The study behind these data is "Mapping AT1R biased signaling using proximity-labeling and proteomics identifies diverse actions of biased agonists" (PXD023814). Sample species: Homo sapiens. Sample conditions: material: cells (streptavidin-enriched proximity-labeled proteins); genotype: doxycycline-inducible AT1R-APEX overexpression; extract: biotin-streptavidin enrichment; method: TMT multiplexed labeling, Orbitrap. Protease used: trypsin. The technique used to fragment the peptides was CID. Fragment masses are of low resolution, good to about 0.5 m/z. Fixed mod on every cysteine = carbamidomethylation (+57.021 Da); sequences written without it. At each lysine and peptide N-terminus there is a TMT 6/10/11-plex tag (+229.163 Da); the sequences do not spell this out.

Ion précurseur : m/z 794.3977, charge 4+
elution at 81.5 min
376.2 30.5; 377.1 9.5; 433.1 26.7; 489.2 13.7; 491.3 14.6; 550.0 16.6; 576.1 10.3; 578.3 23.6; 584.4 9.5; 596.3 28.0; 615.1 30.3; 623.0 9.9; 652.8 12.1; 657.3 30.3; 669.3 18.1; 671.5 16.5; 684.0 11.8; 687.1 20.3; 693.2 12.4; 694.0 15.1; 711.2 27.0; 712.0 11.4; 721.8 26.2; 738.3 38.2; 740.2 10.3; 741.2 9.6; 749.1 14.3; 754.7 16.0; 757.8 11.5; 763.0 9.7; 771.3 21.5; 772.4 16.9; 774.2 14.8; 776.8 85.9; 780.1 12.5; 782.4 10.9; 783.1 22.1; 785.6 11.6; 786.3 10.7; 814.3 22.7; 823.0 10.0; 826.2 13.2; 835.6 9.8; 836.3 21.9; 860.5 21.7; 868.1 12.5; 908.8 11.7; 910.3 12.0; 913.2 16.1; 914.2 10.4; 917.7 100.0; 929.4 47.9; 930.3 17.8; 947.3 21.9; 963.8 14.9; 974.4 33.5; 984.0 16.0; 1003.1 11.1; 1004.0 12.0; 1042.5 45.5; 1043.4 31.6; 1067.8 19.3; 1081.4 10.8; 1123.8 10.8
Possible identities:
1. NVEDIELWLYEVEGHLASDDYGK with a sodium ion in place of a proton (+21.982 Da) (unlocalised) - high, 90%
Protein: Spectrin alpha chain, non-erythrocytic 1 (SPTAN1, Q13813)
Location: 686-708
Protein's organism: Homo sapiens
Precursor neutral mass: 3173.562 Da
Ion assignments: 917.7 y14^2, 929.4 b6, 1042.5 b7, 974.4 y15^2, 1043.4 b7 isotope, 376.2 y1, 596.3 y3, 711.2 y4, 433.1 y2, 721.8 y11^2, 771.3 y12^2, 687.1 b4, 669.3 b4-H2O, 930.3 b6 isotope, 913.2 y6, 826.2 y5, 693.2 y4-H2O, 782.4 b5-H2O, 914.2 y6 isotope, 377.1 y1 isotope